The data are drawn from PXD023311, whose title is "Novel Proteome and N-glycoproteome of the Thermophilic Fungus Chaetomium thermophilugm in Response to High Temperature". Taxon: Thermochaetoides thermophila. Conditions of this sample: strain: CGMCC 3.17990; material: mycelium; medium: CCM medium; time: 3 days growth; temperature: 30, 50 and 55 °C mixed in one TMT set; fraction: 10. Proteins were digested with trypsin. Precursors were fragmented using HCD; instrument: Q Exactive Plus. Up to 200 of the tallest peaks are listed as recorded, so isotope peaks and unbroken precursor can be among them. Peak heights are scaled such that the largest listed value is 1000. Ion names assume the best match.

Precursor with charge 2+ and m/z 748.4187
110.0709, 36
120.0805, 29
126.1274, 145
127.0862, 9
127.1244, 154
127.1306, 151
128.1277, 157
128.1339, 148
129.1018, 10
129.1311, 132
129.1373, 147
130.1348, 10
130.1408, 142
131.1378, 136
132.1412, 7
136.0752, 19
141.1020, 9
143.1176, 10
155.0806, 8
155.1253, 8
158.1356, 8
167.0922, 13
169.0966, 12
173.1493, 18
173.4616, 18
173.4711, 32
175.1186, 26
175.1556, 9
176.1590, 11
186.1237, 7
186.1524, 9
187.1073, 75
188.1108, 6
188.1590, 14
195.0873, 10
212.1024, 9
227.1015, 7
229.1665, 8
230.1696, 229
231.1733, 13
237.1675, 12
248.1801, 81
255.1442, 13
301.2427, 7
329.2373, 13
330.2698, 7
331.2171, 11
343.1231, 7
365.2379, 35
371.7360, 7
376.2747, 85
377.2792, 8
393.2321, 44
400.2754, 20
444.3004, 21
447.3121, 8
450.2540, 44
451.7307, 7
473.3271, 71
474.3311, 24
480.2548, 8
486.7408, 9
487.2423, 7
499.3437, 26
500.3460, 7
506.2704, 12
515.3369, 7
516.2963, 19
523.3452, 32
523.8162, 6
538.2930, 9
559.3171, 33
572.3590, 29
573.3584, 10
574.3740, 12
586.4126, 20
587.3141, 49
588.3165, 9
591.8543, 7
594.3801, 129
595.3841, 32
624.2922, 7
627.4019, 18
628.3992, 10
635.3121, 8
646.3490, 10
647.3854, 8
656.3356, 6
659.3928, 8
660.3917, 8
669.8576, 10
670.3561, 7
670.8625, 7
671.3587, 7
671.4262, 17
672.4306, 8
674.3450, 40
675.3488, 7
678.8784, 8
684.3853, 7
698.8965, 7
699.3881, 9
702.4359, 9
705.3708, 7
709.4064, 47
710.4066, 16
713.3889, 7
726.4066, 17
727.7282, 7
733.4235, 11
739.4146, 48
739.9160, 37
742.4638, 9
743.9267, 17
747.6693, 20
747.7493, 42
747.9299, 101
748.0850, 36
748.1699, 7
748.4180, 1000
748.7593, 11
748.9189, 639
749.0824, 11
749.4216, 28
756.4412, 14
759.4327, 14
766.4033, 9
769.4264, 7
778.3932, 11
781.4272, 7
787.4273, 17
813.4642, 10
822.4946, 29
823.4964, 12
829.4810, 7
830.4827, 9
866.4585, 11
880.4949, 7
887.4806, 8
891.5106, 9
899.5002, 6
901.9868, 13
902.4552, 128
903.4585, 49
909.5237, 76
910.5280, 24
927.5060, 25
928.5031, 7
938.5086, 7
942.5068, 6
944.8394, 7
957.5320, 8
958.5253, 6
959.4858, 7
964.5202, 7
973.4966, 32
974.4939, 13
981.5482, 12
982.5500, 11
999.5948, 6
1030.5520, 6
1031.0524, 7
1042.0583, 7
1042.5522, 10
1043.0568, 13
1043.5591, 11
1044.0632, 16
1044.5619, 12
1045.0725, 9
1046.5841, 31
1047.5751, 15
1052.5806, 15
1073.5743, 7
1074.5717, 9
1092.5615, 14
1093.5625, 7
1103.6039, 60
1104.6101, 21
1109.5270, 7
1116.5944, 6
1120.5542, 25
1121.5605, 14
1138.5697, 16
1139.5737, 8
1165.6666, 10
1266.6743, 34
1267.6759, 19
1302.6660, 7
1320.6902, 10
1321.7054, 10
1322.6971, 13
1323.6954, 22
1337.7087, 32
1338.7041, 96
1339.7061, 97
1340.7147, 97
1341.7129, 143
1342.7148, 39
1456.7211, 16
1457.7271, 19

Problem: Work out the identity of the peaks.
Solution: 110.0709 -> imm. H; 120.0805 -> imm. F; 126.1274 -> reporter; 127.1244 -> reporter; 127.1306 -> reporter; 128.1277 -> reporter; 128.1339 -> reporter; 129.1311 -> reporter; 129.1373 -> reporter; 130.1348 -> reporter; 130.1408 -> reporter; 131.1378 -> reporter; 132.1412 -> reporter isotope; 136.0752 -> imm. Y; 230.1696 -> intact tag; 231.1733 -> intact tag isotope; 365.2379 -> a1; 376.2747 -> y1; 377.2792 -> y1 isotope; 393.2321 -> b1; 450.2540 -> b2; 451.7307 -> b6 2+; 523.3452 -> y2; 559.3171 -> a3; 587.3141 -> b3; 588.3165 -> b3 isotope; 594.3801 -> y3; 595.3841 -> y3 isotope; 646.3490 -> a4; 656.3356 -> b4-H2O; 674.3450 -> b4; 675.3488 -> b4 isotope; 709.4064 -> y4; 710.4066 -> y4 isotope; 739.4146 -> p-H2O 2+; 739.9160 -> p-H2O 2+ isotope; 748.4180 -> p 2+; 748.9189 -> p 2+ isotope; 749.4216 -> p 2+ 2nd isotope; 759.4327 -> a5; 769.4264 -> b5-H2O; 787.4273 -> b5; 822.4946 -> y5; 823.4964 -> y5 isotope; 891.5106 -> y6-H2O; 902.4552 -> b6; 903.4585 -> b6 isotope; 909.5237 -> y6; 910.5280 -> y6 isotope; 973.4966 -> b7; 974.4939 -> b7 isotope; 1046.5841 -> y7; 1092.5615 -> a8; 1093.5625 -> a8 isotope; 1103.6039 -> y8; 1104.6101 -> y8 isotope; 1120.5542 -> b8; 1121.5605 -> b8 isotope

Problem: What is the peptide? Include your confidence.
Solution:
#1 (tmt)-YGHSLDAFK(tmt) - very strong

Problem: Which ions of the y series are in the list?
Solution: y1, y2, y3, y4, y5, y6, y7 and y8.

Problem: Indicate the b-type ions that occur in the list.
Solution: b1, b2, b3, b4, b5, b6, b7 and b8.

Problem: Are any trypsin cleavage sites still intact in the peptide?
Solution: No, none.

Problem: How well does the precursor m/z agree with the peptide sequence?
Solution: The calculated m/z is 748.4191, so the error is -0.5 ppm.